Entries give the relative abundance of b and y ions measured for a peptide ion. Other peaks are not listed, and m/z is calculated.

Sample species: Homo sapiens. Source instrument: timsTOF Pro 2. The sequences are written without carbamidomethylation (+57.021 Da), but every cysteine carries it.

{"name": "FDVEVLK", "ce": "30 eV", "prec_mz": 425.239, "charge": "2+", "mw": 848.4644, "peakList": {"702.403": [765, "y6"],"590.282": [559, "b5"],"587.376": [1000, "y5"],"488.308": [765, "y4"],"362.171": [559, "b3"],"359.265": [784, "y3"],"260.197": [598, "y2"]}}

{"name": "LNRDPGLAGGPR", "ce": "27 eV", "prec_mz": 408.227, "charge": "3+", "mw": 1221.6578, "peakList": {"766.421": [703, "b7"],"724.410": [842, "y8"],"653.337": [664, "b6"],"570.336": [574, "y6"],"555.294": [624, "y11++"],"499.262": [535, "b4"],"457.252": [1000, "y5"],"386.215": [881, "y4"],"384.235": [634, "b3"]}}

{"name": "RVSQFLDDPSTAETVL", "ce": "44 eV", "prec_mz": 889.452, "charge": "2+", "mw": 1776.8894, "peakList": {"1446.686": [467, "b13"],"1317.643": [508, "b12"],"1246.606": [713, "b11"],"1160.568": [623, "y11"],"1145.559": [279, "b10"],"1058.526": [582, "b9"],"961.474": [787, "b8"],"932.457": [164, "y9"],"846.447": [1000, "b7"],"817.430": [574, "y8"],"731.420": [459, "b6"],"618.336": [475, "b5"],"471.267": [508, "b4"]}}

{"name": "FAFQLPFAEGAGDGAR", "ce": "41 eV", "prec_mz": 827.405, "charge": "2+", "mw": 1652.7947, "peakList": {"1288.628": [375, "y13"],"1160.569": [625, "y12"],"1047.485": [1000, "y11"],"950.433": [695, "y10"],"922.482": [352, "b8"],"803.364": [789, "y9"],"732.327": [352, "y8"],"704.377": [211, "b6"],"607.324": [344, "b5"],"603.284": [688, "y7"],"546.263": [305, "y6"],"494.240": [617, "b4"],"475.226": [516, "y5"],"366.181": [70, "b3"],"303.178": [352, "y3"],"219.113": [398, "b2"]}}

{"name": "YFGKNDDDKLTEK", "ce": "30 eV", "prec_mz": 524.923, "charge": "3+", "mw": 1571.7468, "peakList": {"1077.506": [261, "y9"],"963.463": [198, "y8"],"955.379": [150, "b8"],"848.436": [187, "y7"],"840.352": [113, "b7"],"733.409": [110, "y6"],"725.325": [187, "b6"],"713.828": [428, "b12++"],"705.349": [326, "y12++"],"631.815": [1000, "y11++"],"618.382": [249, "y5"],"603.304": [513, "y10++"],"539.257": [354, "y9++"],"490.287": [156, "y4"],"377.203": [127, "y3"],"368.160": [187, "b3"],"367.208": [241, "y6++"],"363.166": [173, "b6++"],"276.155": [501, "y2"]}}

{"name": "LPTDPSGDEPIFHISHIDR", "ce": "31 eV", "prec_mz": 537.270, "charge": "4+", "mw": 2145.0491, "peakList": {"1234.669": [266, "y10"],"1137.616": [272, "y9"],"1024.532": [331, "y8"],"912.395": [373, "b9"],"877.464": [361, "y7"],"872.420": [260, "b16++"],"860.426": [509, "y15++"],"811.900": [479, "y14++"],"783.352": [314, "b8"],"768.384": [539, "y13++"],"740.405": [444, "y6"],"739.873": [461, "y12++"],"703.833": [1000, "b13++"],"682.359": [527, "y11++"],"668.325": [325, "b7"],"627.321": [361, "y5"],"617.838": [438, "y10++"],"611.304": [254, "b6"],"569.312": [935, "y9++"],"540.289": [349, "y4"],"524.271": [260, "b5"],"512.770": [710, "y8++"],"439.236": [621, "y7++"],"427.219": [385, "b4"],"403.230": [272, "y3"],"211.144": [568, "b2"]}}

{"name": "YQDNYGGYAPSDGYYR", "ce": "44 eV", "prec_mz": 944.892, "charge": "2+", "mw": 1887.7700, "peakList": {"1597.655": [276, "y14"],"1551.602": [268, "b14"],"1482.628": [528, "y13"],"1368.585": [732, "y12"],"1205.522": [724, "y11"],"1148.501": [374, "y10"],"1091.479": [512, "y9"],"1032.406": [618, "b9"],"961.369": [496, "b8"],"928.416": [415, "y8"],"857.379": [951, "y7"],"798.305": [439, "b7"],"760.326": [650, "y6"],"741.284": [504, "b6"],"684.262": [618, "b5"],"673.294": [463, "y5"],"558.267": [650, "y4"],"521.199": [1000, "b4"],"407.156": [528, "b3"],"338.182": [496, "y2"],"292.129": [715, "b2"]}}

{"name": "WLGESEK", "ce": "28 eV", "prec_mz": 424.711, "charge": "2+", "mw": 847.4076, "peakList": {"702.309": [335, "b6"],"662.336": [370, "y6"],"549.251": [1000, "y5"],"492.230": [179, "y4"],"363.187": [416, "y3"]}}

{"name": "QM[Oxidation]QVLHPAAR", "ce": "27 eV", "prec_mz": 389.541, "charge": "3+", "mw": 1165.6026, "peakList": {"763.457": [272, "y7"],"753.371": [158, "b6"],"664.389": [158, "y6"],"551.305": [629, "y5"],"503.228": [180, "b4"],"446.262": [362, "y8++"],"414.246": [1000, "y4"],"404.160": [63, "b3"],"377.189": [153, "b6++"],"317.193": [352, "y3"],"276.101": [117, "b2"],"246.156": [327, "y2"],"207.627": [313, "y4++"]}}

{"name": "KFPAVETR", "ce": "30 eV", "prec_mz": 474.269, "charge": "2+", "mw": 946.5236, "peakList": {"819.436": [149, "y7"],"672.372": [455, "b6"],"672.367": [1000, "y6"],"575.315": [275, "y5"],"543.329": [28, "b5"],"504.278": [445, "y4"],"405.209": [68, "y3"],"276.171": [138, "b2"],"276.167": [163, "y2"]}}

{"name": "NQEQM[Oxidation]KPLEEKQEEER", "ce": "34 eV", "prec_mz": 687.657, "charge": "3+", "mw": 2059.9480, "peakList": {"1286.622": [357, "y10"],"1243.562": [171, "b10"],"1114.520": [421, "b9"],"1076.485": [364, "y8"],"947.443": [428, "y7"],"909.931": [929, "y14++"],"879.404": [171, "b14++"],"845.409": [471, "y13++"],"818.400": [643, "y6"],"814.883": [571, "b13++"],"750.362": [414, "b12++"],"690.305": [864, "y5"],"647.245": [271, "b5"],"643.815": [1000, "y10++"],"595.288": [750, "y9++"],"562.247": [979, "y4"],"538.746": [657, "y8++"],"433.204": [293, "y3"],"409.704": [193, "y6++"],"372.151": [414, "b3"],"304.162": [664, "y2"],"243.109": [700, "b2"]}}

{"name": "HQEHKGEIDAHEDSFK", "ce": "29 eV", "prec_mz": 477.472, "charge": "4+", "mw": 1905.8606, "peakList": {"1247.554": [637, "y11"],"1190.532": [141, "y10"],"1074.496": [481, "b9"],"1061.490": [355, "y9"],"948.406": [267, "y8"],"833.379": [341, "y7"],"807.351": [548, "b14++"],"762.342": [326, "y6"],"756.857": [978, "y13++"],"688.328": [378, "y12++"],"660.321": [526, "b5"],"641.800": [755, "b11++"],"625.283": [141, "y5"],"624.281": [682, "y11++"],"595.770": [1000, "y10++"],"573.270": [563, "b10++"],"537.752": [629, "b9++"],"532.226": [526, "b4"],"531.249": [629, "y9++"],"496.240": [755, "y4"],"474.707": [570, "y8++"],"423.696": [667, "b7++"],"417.193": [889, "y7++"],"395.167": [348, "b3"],"381.674": [682, "y6++"],"330.664": [600, "b5++"]}}

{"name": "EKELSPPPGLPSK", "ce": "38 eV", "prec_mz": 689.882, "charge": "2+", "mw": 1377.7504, "peakList": {"1249.715": [378, "y12"],"1121.620": [288, "y11"],"1048.567": [51, "b10"],"992.578": [401, "y10"],"879.493": [717, "y9"],"878.462": [56, "b8"],"792.461": [1000, "y8"],"781.409": [254, "b7"],"695.409": [418, "y7"],"598.356": [266, "y6"],"587.304": [514, "b5"],"500.271": [514, "b4"],"387.187": [282, "b3"],"331.198": [695, "y3"],"258.145": [390, "b2"]}}